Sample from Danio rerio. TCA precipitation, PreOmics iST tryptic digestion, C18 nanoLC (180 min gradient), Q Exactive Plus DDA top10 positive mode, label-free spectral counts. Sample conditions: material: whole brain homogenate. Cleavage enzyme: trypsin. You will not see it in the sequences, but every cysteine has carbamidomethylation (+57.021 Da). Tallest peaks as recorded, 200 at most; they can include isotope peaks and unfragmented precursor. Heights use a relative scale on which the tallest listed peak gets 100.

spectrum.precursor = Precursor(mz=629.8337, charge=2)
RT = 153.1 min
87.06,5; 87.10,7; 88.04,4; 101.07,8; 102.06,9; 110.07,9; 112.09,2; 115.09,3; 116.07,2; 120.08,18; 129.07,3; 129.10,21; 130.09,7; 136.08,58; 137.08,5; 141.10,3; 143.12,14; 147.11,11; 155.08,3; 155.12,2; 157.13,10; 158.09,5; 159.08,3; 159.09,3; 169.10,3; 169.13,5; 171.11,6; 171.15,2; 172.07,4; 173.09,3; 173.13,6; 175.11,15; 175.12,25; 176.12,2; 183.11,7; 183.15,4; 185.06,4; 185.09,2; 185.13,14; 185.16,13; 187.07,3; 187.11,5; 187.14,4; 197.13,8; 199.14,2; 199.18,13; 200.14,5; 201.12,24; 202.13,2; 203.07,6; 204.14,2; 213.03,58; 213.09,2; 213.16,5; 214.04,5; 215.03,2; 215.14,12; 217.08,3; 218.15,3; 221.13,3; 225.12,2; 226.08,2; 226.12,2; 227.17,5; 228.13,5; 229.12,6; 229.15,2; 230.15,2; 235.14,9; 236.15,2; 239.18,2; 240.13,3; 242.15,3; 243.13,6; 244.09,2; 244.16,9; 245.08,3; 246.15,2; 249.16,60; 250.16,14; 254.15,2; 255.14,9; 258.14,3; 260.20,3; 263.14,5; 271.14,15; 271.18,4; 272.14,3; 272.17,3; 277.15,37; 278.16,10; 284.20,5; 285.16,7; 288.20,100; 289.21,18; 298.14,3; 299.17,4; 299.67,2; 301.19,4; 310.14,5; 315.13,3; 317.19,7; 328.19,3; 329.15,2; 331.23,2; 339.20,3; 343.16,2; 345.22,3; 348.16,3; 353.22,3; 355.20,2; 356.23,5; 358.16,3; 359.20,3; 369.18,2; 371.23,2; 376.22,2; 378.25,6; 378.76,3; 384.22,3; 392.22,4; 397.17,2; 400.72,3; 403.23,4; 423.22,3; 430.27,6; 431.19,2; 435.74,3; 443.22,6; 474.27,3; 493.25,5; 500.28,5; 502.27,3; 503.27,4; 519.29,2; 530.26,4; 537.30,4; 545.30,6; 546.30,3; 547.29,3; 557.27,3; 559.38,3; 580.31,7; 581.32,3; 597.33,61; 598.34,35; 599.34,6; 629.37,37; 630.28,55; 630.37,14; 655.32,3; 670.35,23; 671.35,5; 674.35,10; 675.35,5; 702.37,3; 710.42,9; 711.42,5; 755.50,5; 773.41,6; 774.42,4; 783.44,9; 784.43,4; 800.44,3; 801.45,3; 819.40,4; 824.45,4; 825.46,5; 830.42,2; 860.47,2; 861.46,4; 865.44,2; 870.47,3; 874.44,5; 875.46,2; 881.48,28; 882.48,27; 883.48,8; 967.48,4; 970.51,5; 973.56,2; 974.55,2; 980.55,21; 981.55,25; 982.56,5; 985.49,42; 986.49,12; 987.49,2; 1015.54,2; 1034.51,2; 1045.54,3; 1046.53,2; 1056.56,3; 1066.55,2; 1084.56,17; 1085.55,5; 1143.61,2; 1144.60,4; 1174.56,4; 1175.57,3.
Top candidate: KAQDGGLLSDVVG
Estimated confidence: highly likely, 85%
Mods: none
Theoretical neutral mass: 1257.6565 Da
Matched intensity: 12%
Backbone bonds with an ion: 9 of 12
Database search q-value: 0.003
Protein: Trifunctional enzyme subunit beta, mitochondrial (hadhb, Q7ZTH6)
Taxon: Danio rerio
Residues the ladder does not order: K1-A2, V12-G13
Marked peaks:
175.11	y2
200.14	b2
328.19	b3
443.22	b4
557.27	b6
670.35	b7
783.44	b8
392.22	b8^2
870.47	b9
435.74	b9^2
985.49	b10
493.25	b10^2
1084.56	b11
183.11	b2-NH3
967.48	b10-H2O
1066.55	b11-H2O
1056.56	a11
88.04	immonium D
101.07	immonium Q
671.35	b7 13C
986.49	b10 13C
987.49	b10 13C2